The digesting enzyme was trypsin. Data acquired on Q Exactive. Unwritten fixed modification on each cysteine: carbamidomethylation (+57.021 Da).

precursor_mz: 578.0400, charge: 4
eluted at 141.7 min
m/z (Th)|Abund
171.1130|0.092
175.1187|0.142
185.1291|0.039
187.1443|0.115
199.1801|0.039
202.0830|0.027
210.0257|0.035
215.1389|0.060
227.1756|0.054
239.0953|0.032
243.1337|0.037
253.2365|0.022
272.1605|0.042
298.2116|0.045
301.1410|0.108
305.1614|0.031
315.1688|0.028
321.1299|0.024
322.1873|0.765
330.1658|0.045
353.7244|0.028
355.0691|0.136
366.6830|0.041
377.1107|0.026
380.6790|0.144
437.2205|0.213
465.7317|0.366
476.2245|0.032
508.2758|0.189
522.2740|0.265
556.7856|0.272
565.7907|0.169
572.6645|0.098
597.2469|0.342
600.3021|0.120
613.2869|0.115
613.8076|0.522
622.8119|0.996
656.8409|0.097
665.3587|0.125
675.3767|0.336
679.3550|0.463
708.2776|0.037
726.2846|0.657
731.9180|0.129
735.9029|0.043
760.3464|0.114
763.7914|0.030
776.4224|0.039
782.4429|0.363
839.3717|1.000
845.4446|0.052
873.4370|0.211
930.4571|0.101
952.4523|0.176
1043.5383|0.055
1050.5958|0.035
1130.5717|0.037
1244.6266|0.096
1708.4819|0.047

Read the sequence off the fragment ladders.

Precursor at m/z 578.0400 and 4+, hence neutral mass 2308.131 Da.

y-ion ladder, read starting at the C-terminus, from H2O plus a proton (19.018):
y1 175.1187: +156.1009 = R
y2 322.1873: +147.0686 = F
y4 597.2469: +275.0596 = a gap that may be C(+57.02) + D (this step gives no order)
y5 726.2846: +129.0377 = E
y6 839.3717: +113.0871 = L/I
y7 952.4523: +113.0806 = L/I
What remains between the final y ion and the whole peptide (MH+)? 1356.69 = a stretch that the mass alone does not identify

b ladder, read from the N-terminal end, beginning with a proton (1.007):
b 476.2245: +475.2172 = a stretch that the mass alone does not identify
b 613.2869: +137.0624 = H
b 760.3464: +147.0595 = F
b 873.4370: +113.0906 = L/I
b 930.4571: +57.0201 = G
b 1043.5383: +113.0812 = L/I
b 1130.5717: +87.0334 = S
b 1244.6266: +114.0549 = N

From b 1244.6266, y 952.4523 and the neutral mass: 113.07 = L/I

Putting the steps together: [475.2172 Da]HFLGLSNLLLE[275.0596 Da]FR. This is not a full sequence. L is written for L/I.

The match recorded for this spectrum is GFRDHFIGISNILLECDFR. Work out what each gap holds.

GFRD accounts for the 475.2172 gap (calc. 475.218).
C(cam)D accounts for the 275.0596 gap (calc. 275.058).
Whole peptide: calculated 2308.142 Da, measured 2308.131.

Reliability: secure
Peak annotations: 171.1130: int(IG) | 175.1187: y1 | 199.1801: int(IL-CO) | 202.0830: int(SN) | 215.1389: int(LE-CO) | 227.1756: int(IL) | 243.1337: int(LE) | 305.1614: y2-NH3 | 315.1688: int(ISN) | 322.1873: y2 | 380.6790: b6 2+ | 465.7317: b8 2+ | 476.2245: b4 | 522.2740: b9 2+ | 556.7856: b10-H2O 2+ | 565.7907: b10 2+ | 597.2469: y4 | 613.2869: b5 | 613.8076: b11-H2O 2+ | 622.8119: b11 2+ | 679.3550: b12 2+ | 708.2776: y5-H2O | 726.2846: y5 | 735.9029: b13 2+ | 760.3464: b6 | 839.3717: y6 | 845.4446: a7 | 873.4370: b7 | 930.4571: b8 | 952.4523: y7 | 1043.5383: b9 | 1130.5717: b10 | 1244.6266: b11